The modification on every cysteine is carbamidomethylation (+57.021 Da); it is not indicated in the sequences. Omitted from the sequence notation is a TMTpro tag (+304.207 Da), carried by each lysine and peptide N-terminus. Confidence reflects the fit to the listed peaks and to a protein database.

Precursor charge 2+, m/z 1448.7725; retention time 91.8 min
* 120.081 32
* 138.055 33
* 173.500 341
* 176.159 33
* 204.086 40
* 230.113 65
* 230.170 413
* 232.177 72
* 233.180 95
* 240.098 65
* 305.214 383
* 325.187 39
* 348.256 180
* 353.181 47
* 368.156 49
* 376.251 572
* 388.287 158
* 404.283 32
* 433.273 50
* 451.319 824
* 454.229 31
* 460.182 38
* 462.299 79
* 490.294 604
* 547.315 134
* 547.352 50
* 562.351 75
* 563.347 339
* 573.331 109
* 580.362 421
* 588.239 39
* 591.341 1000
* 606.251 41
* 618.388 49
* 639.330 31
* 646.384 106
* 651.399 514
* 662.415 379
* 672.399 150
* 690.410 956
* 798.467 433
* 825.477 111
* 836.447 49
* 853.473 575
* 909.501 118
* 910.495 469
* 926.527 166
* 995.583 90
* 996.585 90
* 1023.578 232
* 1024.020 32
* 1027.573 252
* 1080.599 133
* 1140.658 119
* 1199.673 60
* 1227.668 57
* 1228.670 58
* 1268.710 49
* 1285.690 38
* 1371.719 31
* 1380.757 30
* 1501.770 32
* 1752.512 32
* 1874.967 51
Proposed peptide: ANTVYGLGFGSEQQLTQFAEK
Certainty: secure, 99%
PTMs: only the fixed ones
Molecular formula: C118[13C]14H204N28[15N]4O40
Matched intensity: 82%
Backbone bonds with an ion: 18 of 20
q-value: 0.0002
Protein: Homer protein homolog 3 (Homer3, Q9Z2X5)
Observed mass: 2895.530 Da
Ions assigned: 591.341 -> b3 | 690.410 -> b4 | 451.319 -> y1 | 490.294 -> b2 | 853.473 -> b5 | 376.251 -> b1 | 651.399 -> y3 | 910.495 -> b6 | 798.467 -> y4 | 580.362 -> y2 | 305.214 -> intact tag | 662.415 -> a4 | 563.347 -> a3 | 1027.573 -> y6 | 1023.578 -> b7 | 348.256 -> a1 | 926.527 -> y5 | 672.399 -> b4-H2O | 1080.599 -> b8 | 1140.658 -> y7 | 909.501 -> y5-NH3 | 825.477 -> a5 | 573.331 -> b3-H2O | 996.585 -> a7 M+1 | 995.583 -> a7 | 462.299 -> a2 | 562.351 -> y2-H2O | 230.113 -> TQ internal | 1199.673 -> a9 | 1228.670 -> b9 M+1 | 1227.668 -> b9 | 1268.710 -> y8 | 836.447 -> b5-NH3 | 120.081 -> Imm-F | 1371.719 -> b11

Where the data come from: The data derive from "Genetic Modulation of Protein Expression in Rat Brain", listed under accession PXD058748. The analysed material came from Rattus norvegicus. Sample conditions: material: whole brain. Proteolysis: trypsin. Setup: Orbitrap Fusion, HCD.